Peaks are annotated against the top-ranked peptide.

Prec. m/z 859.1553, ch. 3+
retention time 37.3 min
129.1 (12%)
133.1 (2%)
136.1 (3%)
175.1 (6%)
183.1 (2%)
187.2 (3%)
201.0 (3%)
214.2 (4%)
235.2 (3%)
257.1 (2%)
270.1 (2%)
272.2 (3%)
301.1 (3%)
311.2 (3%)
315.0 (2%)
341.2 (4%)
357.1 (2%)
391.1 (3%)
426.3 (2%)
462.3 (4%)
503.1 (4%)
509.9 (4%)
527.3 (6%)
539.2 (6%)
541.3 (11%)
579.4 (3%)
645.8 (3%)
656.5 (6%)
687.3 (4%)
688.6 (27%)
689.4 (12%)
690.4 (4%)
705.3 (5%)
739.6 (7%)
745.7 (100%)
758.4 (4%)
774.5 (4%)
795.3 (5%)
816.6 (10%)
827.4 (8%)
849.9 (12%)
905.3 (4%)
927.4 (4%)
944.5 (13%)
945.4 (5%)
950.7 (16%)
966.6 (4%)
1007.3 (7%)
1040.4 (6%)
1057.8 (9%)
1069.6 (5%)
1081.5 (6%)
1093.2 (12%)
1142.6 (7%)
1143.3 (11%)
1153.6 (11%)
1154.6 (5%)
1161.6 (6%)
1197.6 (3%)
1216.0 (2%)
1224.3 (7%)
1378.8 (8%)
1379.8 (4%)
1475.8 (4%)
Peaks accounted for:
y1-H2O	129.1
immonium Y	136.1
y3	357.1
b3	391.1
b4	462.3
y13(2+)	758.4
y22(3+)	816.6
b15(2+)	827.4
b9-NH3	944.5
b9-NH3 isotope	945.4
y17(2+)	950.7
y18(2+)	1007.3
y19(2+)	1057.8
y9	1069.6
b19(2+)	1081.5
y20(2+)	1093.2
y21(2+)	1142.6
b11	1197.6
y22(2+)	1224.3
y12	1378.8
y12 isotope	1379.8
Likeliest peptide: KYVATLGVEVHPLVFHTNRGPIK
P(correct): 0.99
PTMs: none; Calculated monoisotopic mass: 2574.4435 Da; Error: +0.2 ppm; Bond coverage: 12 of 22; From protein: GTP-binding nuclear protein Ran (Ran, P62827); Residues: 38-60; Protein's organism: Mus musculus; Measured neutral mass: 2574.444 Da

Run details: Proteolytic enzyme: trypsin. Tandem mass spectra were obtained on Orbitrap Fusion by means of HCD fragmentation. Fragment m/z values are accurate only to about 0.5.